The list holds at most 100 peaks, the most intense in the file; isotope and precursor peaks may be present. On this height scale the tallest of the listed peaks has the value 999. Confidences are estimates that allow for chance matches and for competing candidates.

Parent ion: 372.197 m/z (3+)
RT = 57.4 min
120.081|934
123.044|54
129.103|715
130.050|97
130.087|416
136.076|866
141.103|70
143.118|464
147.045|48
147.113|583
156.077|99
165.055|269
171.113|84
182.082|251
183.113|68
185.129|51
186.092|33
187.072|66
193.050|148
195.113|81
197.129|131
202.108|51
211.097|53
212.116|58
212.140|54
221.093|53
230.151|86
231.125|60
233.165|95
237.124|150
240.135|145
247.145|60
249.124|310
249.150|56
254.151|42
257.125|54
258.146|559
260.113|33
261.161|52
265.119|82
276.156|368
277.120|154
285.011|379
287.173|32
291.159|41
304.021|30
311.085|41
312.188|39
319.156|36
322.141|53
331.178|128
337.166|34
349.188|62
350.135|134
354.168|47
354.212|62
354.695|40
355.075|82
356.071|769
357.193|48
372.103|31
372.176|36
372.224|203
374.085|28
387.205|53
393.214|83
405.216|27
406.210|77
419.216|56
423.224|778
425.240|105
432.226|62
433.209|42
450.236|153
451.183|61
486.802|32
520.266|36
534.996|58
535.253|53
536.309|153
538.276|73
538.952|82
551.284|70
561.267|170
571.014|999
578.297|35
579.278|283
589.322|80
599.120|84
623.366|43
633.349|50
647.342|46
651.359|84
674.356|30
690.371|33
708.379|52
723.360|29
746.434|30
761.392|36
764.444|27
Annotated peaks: y1 +K = 147.11, y2 +E = 276.16, y3 +F = 423.22, y3²⁺ = 212.12, y4 +I = 536.31, b2 +KT = 230.15, b3 +Y = 393.21, b4 +G = 450.24, b5 +E = 579.28, y1-H2O = 129.10, y1-NH3 = 130.09, y2-H2O = 258.15, y3-H2O = 405.22, y5-H2O = 647.34, b2-H2O = 212.14, b4-H2O = 432.23, b4-NH3 = 433.21, b5-H2O = 561.27, b6-H2O = 674.36, a5 = 551.28, internal GE = 187.07, internal YG = 221.09, internal IF-CO = 233.17, internal TY-CO = 237.12, internal FE-CO = 249.12, internal IF = 261.16, internal TY = 265.12, internal FE = 277.12, internal TYG = 322.14, internal YGE = 350.14, internal TYGE = 451.18, imm. F = 120.08, imm. Y = 136.08
Top candidate: KTYGEIFEK
Match probability: 99%
Also possible: none close
Molecular formula: C52H79N11O16
Calculated mass: 1113.5706 Da
Intensity explained: 53%
Cleavages seen: 7 of 8
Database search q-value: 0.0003
Residues whose order the peaks leave open: K1-T2

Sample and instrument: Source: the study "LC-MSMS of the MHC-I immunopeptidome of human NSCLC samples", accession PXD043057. Material from Homo sapiens was analysed. Conditions of this sample: material: lung tumor tissue; clinical group: non-small cell lung carcinoma; extract: MHC class I immunoprecipitation (W6/32), eluted peptides. Digestion enzyme: none used. MS instrument: orbitrap.